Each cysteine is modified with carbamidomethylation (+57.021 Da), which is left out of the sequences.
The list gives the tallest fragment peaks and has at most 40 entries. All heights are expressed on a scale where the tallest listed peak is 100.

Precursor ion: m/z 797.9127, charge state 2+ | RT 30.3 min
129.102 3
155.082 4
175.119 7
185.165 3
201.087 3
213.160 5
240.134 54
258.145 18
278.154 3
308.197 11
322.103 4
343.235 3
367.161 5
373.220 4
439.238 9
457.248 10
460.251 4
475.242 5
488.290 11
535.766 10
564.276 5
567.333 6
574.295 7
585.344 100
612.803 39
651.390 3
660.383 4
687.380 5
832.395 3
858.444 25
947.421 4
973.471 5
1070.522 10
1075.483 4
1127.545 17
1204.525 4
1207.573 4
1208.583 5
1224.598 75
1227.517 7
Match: ASVLPGPDGNINSPTR
Assignment confidence: very high
Modified residues: none
Precursor error: -0.1 ppm
From protein: Pogo transposable element with ZNF domain (POGZ, Q7Z3K3)
Residues: 1326-1341
Precursor neutral mass: 1593.811 Da
Ion assignments:
129.102 3 ?
155.082 4 internal PG
175.119 7 y1
185.165 3 internal VL-CO
201.087 3 ?
213.160 5 internal VL
240.134 54 b3-H2O
258.145 18 b3
278.154 3 ?
308.197 11 ?
322.103 4 ?
343.235 3 ?
367.161 5 internal PGPD
373.220 4 y3
439.238 9 ?
457.248 10 ?
460.251 4 y4
475.242 5 ?
488.290 11 ?
535.766 10 y10++
564.276 5 y11++
567.333 6 ?
574.295 7 y5
585.344 100 ?
612.803 39 y12++
651.390 3 ?
660.383 4 ?
687.380 5 y6
832.395 3 ?
858.444 25 y8
947.421 4 ?
973.471 5 y9
1070.522 10 y10
1075.483 4 ?
1127.545 17 y11
1204.525 4 ?
1207.573 4 y12-NH3
1208.583 5 y12-NH3 M+1
1224.598 75 y12
1227.517 7 ?

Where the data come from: The analysed material came from Homo sapiens. Experimental condition: clinical group: histologically normal; time: adult; material: monocytes; extract: basic reversed-phase peptide fractionation; method: basic reversed-phase fractionation, LTQ Orbitrap Elite; fraction: 05. Fragmentation technique: HCD.